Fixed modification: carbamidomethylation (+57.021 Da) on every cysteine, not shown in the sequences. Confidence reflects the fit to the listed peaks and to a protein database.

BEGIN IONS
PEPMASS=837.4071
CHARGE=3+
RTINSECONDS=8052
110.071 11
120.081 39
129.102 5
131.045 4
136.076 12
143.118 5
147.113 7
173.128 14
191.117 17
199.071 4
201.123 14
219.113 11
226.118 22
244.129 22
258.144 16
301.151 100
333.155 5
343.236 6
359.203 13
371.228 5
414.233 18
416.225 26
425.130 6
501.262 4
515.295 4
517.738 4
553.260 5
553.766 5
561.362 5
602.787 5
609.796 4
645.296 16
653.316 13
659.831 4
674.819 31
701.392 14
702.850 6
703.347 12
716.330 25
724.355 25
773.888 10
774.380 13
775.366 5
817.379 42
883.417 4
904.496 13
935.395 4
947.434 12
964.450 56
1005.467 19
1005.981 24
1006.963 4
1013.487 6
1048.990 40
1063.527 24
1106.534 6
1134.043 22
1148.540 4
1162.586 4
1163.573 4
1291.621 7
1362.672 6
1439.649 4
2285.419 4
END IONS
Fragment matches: 110.071 immonium H, 120.081 immonium F, 131.045 b1, 173.128 IS-CO internal, 201.123 IS internal, 226.118 b2-H2O, 244.129 b2, 258.144 GIS internal, 301.151 b3, 371.228 LGIS internal, 414.233 b4, 416.225 y4, 501.262 b5, 645.296 y6, 674.819 b12^2, 716.330 y7, 724.355 b13^2, 773.888 b14^2, 817.379 y8, 883.417 y16^2, 947.434 y9-NH3, 964.450 y9, 1005.467 y18^2, 1048.990 y19^2, 1063.527 y10, 1134.043 y21^2, 1148.540 b10, 1162.586 y11, 1291.621 y12, 1362.672 y13
Likeliest peptide: [Carbamyl]-SLGISPFHEHAEVVFTANDSGPR
How sure: 90%
Theoretical neutral mass: 2509.1986 Da
Error: +0.3 ppm
Matched intensity: 71%
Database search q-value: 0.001
Observed mass: 2509.199 Da

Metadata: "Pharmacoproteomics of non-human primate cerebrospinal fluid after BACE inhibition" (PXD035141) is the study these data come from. Biological source: Macaca mulatta. Enzyme: trypsin. Instrument = Q Exactive; fragmentation = HCD.